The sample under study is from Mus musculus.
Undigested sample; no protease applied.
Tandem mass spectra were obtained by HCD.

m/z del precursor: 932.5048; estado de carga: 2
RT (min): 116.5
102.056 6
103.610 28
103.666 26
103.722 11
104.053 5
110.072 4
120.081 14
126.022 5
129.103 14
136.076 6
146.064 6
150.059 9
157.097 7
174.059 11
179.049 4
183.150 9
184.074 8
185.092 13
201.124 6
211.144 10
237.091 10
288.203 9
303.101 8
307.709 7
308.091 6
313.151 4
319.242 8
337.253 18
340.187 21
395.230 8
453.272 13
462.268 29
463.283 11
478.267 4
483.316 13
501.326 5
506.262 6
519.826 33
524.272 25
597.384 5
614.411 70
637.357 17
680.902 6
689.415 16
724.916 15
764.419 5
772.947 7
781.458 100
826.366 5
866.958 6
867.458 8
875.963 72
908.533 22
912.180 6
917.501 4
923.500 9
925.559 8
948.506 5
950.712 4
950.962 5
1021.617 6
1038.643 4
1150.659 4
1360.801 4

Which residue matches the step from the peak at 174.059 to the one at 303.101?
Taking the difference yields 129.042, in agreement with glutamate (E), residue mass 129.043.

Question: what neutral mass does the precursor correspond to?
1862.995 Da, obtained as 2 × (m/z − 1.00728).

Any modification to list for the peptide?
Yes, it is modified: acetylation on the N-terminus.

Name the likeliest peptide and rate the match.
(+42.01)-MEPSPLELPVDAVRRI - very high, 99%

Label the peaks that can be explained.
[(102.06, "immonium E"), (104.05, "immonium M"), (146.06, "a1"), (157.10, "int PS-CO"), (174.06, "b1"), (183.15, "int PL-CO"), (185.09, "int PS"), (211.14, "int PL"), (288.20, "y2"), (303.10, "b2"), (340.19, "int PLE"), (395.23, "int PSPL"), (453.27, "int PLEL"), (463.28, "y8^2"), (483.32, "int AVRR"), (519.83, "y9^2"), (524.27, "int PSPLE"), (597.38, "y5-NH3"), (614.41, "y5"), (637.36, "int PSPLEL"), (680.90, "y12-NH3^2"), (689.42, "y12^2"), (772.95, "y14-NH3^2"), (781.46, "y14^2"), (826.37, "b7"), (866.96, "b15^2"), (867.46, "b15^2 iso1"), (908.53, "y8-NH3"), (923.50, "precursor-H2O^2"), (925.56, "y8"), (1021.62, "y9-NH3"), (1038.64, "y9"), (1150.66, "y10-NH3"), (1360.80, "y12-NH3")]

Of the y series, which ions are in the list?
y2, y5, y8, y9, y12 and y14.

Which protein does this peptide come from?
Kynureninase (Kynu, Q9CXF0), residues 1 to 16.